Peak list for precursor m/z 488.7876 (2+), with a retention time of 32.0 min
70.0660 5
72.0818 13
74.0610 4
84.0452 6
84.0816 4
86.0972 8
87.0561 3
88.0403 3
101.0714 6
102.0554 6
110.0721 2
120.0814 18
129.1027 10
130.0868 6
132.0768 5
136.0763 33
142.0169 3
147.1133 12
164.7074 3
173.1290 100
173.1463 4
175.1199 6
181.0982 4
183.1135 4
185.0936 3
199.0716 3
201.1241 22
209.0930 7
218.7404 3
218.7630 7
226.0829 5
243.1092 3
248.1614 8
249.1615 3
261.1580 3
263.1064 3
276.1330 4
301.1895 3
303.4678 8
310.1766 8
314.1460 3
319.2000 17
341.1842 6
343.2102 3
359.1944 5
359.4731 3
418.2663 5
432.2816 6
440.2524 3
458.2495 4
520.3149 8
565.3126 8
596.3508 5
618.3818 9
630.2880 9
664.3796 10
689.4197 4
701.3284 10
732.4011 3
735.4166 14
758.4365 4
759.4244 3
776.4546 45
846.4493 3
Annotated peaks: [(147.1133, "y1 +K"), (248.1614, "y2 +T"), (319.2000, "y3 +A"), (418.2663, "y4 +V"), (618.3818, "y6 +SL"), (689.4197, "y7 +A"), (776.4546, "y8 +S"), (201.1241, "b2 +TV"), (359.1944, "b4 +SA"), (129.1027, "y1-H2O"), (130.0868, "y1-NH3"), (301.1895, "y3-H2O"), (758.4365, "y8-H2O"), (759.4244, "y8-NH3"), (183.1135, "b2-H2O"), (341.1842, "b4-H2O"), (74.0610, "a1"), (173.1290, "a2"), (72.0818, "imm. V"), (84.0816, "imm. K-NH3"), (86.0972, "imm. L/I")]
Possible sequences:
1) TVSASLVATK: 99%
Calculated mass: 975.5601 Da | Precursor error: +0.6 ppm | Matched intensity: 53% | Bond coverage: 7 of 9 | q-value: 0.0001 | Source protein: Ketimine reductase mu-crystallin (Dmel\CG4872, Q8SY58) | Location: 142-151 | Stretches of unproven order: T1-V2, S5-L6

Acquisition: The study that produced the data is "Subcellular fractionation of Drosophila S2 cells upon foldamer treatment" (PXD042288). The sample was taken from Drosophila melanogaster. Sample details: material: cultured cells; medium: Schneider's Drosophila medium; time: 48 h. Enzyme: trypsin. Data were collected with HCD fragmentation on Q Exactive HF.